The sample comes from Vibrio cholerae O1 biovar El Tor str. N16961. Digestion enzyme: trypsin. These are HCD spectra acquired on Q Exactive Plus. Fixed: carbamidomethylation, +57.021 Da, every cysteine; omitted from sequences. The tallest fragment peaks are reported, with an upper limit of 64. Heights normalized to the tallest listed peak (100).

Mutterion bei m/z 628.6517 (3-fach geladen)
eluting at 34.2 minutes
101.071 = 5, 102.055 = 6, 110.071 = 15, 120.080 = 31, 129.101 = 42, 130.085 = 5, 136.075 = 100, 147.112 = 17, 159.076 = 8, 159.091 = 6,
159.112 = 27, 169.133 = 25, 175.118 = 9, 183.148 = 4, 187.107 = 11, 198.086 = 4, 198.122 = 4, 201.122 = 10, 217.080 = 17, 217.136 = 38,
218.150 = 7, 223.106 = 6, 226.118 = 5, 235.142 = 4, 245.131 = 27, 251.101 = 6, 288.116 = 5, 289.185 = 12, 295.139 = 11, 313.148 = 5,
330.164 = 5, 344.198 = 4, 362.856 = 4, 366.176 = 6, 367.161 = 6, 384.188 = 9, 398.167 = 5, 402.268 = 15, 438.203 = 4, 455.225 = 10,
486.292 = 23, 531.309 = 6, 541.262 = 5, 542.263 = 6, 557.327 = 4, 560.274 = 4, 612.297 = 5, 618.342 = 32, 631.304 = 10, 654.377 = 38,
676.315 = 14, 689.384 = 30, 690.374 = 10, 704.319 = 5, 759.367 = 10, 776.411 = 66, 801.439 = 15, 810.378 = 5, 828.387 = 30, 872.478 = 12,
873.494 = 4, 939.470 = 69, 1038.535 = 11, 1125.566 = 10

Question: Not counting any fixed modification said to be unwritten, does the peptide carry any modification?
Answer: Nope.

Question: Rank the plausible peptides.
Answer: IMVSEAGASVYSASELAAK
Estimated probability: 99%

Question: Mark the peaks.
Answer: 147.112 [y1 +K] | 218.150 [y2 +A] | 289.185 [y3 +A] | 402.268 [y4 +L] | 531.309 [y5 +E] | 618.342 [y6 +S] | 689.384 [y7 +A] | 776.411 [y8 +S] | 939.470 [y9 +Y] | 1038.535 [y10 +V] | 1125.566 [y11 +S] | 245.131 [b2 +IM] | 344.198 [b3 +V] | 560.274 [b5 +SE] | 631.304 [b6 +A] | 759.367 [b8 +GA] | 129.101 [y1-H2O] | 130.085 [y1-NH3] | 201.122 [y2-NH3] | 542.263 [b5-H2O] | 828.387 [b9-H2O] | 217.136 [a2] | 159.076 [AS internal] | 159.112 [VS-CO internal] | 187.107 [VS internal] | 217.080 [SE internal] | 223.106 [YS-CO internal] | 251.101 [YS internal] | 288.116 [SEA internal] | 330.164 [SEL internal] | 102.055 [immonium E] | 136.075 [immonium Y]

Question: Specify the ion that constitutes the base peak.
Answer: What appears at m/z 136.075 is immonium Y, namely the immonium ion of tyrosine.

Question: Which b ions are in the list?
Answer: b2, b3, b5, b6 and b8.

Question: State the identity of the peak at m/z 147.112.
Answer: Peak m/z 147.112 -> y1: the last residue (K), charge 1+.

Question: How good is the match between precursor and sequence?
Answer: Compared with the calculated m/z (628.6522), the error amounts to -0.7 ppm.